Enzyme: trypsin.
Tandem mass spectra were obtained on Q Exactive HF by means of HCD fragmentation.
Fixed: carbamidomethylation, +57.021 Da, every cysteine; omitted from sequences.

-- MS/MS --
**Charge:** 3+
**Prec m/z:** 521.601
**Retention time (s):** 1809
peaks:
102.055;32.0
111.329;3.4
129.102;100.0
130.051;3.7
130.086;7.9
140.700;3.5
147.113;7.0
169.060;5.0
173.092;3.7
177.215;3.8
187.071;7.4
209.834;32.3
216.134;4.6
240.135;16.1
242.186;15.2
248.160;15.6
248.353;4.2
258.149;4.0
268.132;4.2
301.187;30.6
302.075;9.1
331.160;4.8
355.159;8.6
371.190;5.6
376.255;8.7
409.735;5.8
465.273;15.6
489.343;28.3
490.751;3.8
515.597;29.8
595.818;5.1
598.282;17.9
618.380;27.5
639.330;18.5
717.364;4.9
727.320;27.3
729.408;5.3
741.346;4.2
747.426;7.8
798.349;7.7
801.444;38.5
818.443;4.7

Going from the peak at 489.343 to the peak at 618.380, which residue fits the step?
Observed 129.037, residue mass 129.043, matched to glutamate (E).

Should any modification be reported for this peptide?
No, nothing to report.

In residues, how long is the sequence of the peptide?
14 residues in total.

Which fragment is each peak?
147.113 y1
248.160 y2
376.255 y3
489.343 y4
618.380 y5
747.426 y6
409.735 y7²⁺
595.818 y10²⁺
639.330 y11²⁺
187.071 b2
129.102 y1-H2O
130.086 y1-NH3
301.187 y5-NH3²⁺
729.408 y6-H2O
801.444 y7-NH3
169.060 b2-H2O
268.132 b3-H2O
355.159 b4-H2O
598.282 b6-H2O
727.320 b7-H2O
798.349 b8-H2O
102.055 a1
258.149 a3
515.597 precursor-H2O³⁺
216.134 int SK
242.186 int IK
331.160 int SKD

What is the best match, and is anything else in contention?
EGVSKDEAEEIKTK 99%

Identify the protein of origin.
Large ribosomal subunit protein bL12 (rplL, A0A3Q8CBH1, Liquorilactobacillus hordei), residues 98 to 111.